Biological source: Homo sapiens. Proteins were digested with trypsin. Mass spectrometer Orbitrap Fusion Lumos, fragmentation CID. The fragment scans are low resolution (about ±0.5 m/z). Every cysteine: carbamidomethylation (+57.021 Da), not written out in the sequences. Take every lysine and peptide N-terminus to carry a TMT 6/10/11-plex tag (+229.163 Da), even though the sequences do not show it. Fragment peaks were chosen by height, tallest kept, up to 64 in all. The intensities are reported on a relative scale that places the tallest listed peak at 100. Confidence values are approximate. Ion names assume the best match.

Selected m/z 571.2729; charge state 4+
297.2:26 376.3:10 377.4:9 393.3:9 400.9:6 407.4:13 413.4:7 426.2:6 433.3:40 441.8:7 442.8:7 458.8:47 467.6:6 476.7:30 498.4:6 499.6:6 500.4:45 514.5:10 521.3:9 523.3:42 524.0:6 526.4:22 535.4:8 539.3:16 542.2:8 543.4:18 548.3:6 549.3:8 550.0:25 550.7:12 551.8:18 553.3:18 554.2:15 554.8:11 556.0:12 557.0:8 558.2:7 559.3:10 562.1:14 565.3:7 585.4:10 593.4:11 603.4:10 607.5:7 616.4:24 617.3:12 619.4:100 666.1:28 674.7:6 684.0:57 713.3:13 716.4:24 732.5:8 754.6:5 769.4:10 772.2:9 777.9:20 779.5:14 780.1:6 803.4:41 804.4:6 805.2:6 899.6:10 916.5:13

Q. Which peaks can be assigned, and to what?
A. 376.3 y_1, 433.3 y_2, 593.4 y_3, 297.2 y_3++, 476.7 y_6++, 526.4 y_7++, 619.4 y_9++, 684.0 y_10++, 803.4 b_5, 916.5 b_6, 458.8 b_6++, 523.3 b_7++, 551.8 b_8++, 616.4 b_9++, 666.1 b_10++, 716.4 b_11++, 607.5 b_9-H2O++, 804.4 b_5 13C

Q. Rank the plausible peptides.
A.
- DIDDDLEGEVTEECGK, probability 99%

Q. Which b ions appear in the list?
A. b5, b6, b7, b8, b9, b10 and b11.

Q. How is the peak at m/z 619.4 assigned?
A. Identity of m/z 619.4: y_9++ - the last 9 residues (GEVTEECGK), charge 2+.

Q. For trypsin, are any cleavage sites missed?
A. It has none.

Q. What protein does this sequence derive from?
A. Poly(U)-binding-splicing factor PUF60 (PUF60, Q9UHX1), residues 474 to 489.